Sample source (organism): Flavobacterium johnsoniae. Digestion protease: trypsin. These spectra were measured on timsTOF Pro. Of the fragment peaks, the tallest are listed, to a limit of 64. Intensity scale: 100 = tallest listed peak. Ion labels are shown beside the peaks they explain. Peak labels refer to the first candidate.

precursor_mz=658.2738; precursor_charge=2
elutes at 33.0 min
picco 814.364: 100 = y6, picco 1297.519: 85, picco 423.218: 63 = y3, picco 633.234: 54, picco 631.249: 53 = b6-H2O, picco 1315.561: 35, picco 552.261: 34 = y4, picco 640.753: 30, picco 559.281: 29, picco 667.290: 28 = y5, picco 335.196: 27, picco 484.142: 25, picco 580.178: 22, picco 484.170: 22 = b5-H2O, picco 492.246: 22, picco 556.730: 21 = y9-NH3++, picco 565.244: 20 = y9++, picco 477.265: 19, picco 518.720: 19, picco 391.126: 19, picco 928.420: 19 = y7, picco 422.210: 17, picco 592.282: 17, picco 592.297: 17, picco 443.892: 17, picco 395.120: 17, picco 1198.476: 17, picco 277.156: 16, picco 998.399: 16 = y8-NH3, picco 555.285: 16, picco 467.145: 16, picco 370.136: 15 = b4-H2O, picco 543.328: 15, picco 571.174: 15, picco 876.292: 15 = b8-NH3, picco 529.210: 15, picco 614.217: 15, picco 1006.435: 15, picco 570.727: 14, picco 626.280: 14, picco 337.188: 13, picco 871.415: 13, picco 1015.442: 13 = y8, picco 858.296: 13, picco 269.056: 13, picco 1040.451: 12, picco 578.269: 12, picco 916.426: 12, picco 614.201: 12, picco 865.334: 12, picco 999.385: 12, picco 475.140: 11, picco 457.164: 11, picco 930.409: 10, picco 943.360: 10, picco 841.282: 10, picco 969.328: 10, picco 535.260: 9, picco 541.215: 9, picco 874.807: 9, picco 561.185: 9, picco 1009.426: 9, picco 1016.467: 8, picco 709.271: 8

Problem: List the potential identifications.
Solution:
  EGNSNFDEFEK	very high

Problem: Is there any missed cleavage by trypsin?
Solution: No missed sites.